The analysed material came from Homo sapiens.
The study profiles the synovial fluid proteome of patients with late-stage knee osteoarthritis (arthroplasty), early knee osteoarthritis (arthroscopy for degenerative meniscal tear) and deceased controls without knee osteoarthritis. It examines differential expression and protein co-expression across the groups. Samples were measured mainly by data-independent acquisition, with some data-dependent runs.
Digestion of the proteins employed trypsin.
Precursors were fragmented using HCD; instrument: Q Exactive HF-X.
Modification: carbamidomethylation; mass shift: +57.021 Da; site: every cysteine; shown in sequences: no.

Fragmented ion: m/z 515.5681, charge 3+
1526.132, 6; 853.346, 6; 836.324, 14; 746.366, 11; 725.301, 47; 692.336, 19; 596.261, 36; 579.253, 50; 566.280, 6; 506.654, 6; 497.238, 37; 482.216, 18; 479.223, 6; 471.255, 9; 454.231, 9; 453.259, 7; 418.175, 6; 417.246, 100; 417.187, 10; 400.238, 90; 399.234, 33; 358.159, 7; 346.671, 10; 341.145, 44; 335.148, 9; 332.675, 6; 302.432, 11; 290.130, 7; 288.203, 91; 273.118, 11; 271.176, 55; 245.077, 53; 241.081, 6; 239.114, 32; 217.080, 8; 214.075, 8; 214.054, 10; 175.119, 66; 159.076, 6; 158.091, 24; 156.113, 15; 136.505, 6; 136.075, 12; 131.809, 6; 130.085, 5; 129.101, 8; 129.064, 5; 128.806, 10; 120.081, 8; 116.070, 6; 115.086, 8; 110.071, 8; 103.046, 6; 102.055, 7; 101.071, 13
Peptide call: THPGADLQENFCR
Reliability: confident
Mods: only the fixed ones
Molecular formula: C64H97N21O22S
Monoisotopic mass: 1543.6838 Da
Mass error: -0.8 ppm
Matched intensity: 37%
Bonds covered: 8 of 12
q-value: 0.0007
Taxon: Homo sapiens
Neutral mass: 1543.682 Da
Peptide ends: one end was not made by the enzyme
Order not fixed by the main ion series: T1-H2, P3-D6
Assignments:
175.119  y1
335.148  y2
482.216  y3
596.261  y4
725.301  y5
239.114  b2
579.253  b6
290.130  b6++
692.336  b7
346.671  b7++
158.091  y1-NH3
418.175  y6-H2O++
341.145  int(PGAD)
454.231  int(PGADL)
101.071  immonium Q
102.055  immonium E
110.071  immonium H
120.081  immonium F